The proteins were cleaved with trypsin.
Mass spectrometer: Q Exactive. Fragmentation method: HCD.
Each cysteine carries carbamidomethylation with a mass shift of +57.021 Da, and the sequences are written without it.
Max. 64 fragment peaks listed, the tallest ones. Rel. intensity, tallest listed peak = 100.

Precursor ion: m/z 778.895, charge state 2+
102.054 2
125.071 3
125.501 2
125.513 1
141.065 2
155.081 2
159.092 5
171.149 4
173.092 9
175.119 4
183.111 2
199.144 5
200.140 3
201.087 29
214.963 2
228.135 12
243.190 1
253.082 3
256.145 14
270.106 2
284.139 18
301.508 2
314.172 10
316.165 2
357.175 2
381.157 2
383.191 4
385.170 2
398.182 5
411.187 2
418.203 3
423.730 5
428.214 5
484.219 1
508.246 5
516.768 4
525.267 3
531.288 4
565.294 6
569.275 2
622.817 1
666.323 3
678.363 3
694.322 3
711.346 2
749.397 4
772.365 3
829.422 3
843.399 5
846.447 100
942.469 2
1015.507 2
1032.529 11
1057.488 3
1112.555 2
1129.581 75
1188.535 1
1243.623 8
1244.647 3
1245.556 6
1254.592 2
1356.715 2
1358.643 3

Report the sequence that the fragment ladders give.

Precursor (2+) at m/z 778.895: neutral mass 1555.775 Da.

y ions read from the C-terminal end; the starting point is water plus a proton (19.018):
y1 175.119: +156.101 = R
y3 418.203: +243.084 = possibly D + Q, or E + N, or G + W (order not shown)
y4 531.288: +113.085 = L/I
y5 678.363: +147.075 = F
y6 749.397: +71.034 = A
y7 846.447: +97.050 = P
y8 1032.529: +186.082 = W
y9 1129.581: +97.052 = P
y10 1243.623: +114.042 = N
y11 1356.715: +113.092 = L/I
End of the y ladder to MH+: 200.07 = possibly A + E (order not shown)

b fragments, read from the N-terminus, starting with one proton (1.007):
b2 201.087: +200.080 = possibly A + E (order not shown)
b3 314.172: +113.085 = L/I
b4 428.214: +114.042 = N
b5 525.267: +97.053 = P
b6 711.346: +186.079 = W

Partial sequence: [gap 200.080]LNPWPAFL[gap 243.084]R. Read L as L or I.

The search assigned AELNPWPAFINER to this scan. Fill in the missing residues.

- AE: calculated 200.080, observed 200.080
- NE: calculated 243.086, observed 243.084
The peptide's calculated mass is 1555.778 Da.

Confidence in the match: near certain
Peak assignments:
846.45  y7
1129.58  y9
201.09  b2
284.14  internal PW
256.15  internal PW-28
228.14  internal LN
1032.53  y8
314.17  b3
173.09  a2
1243.62  y10
565.29  y9(2+)
428.21  b4
159.09  immonium W
508.25  b5-17
423.73  y7(2+)
398.18  internal NPW
175.12  y1
749.40  y6
531.29  y4
516.77  y8(2+)
678.36  y5
418.20  y3
525.27  b5
200.14  internal LN-28
829.42  y7-17
694.32  b6-17
711.35  b6
357.18  internal ELN
1015.51  y8-17
411.19  b4-17
1356.72  y11
102.05  immonium E
1112.56  y9-17
316.17  internal PAF
Probable second peptide in the scan: VVIGMDVAASEFYR (2+, m/z 778.89): b2 199.14, y6 772.37, y7 843.40, y8 942.47, y10 1188.54, y11 1245.56, y12 1358.64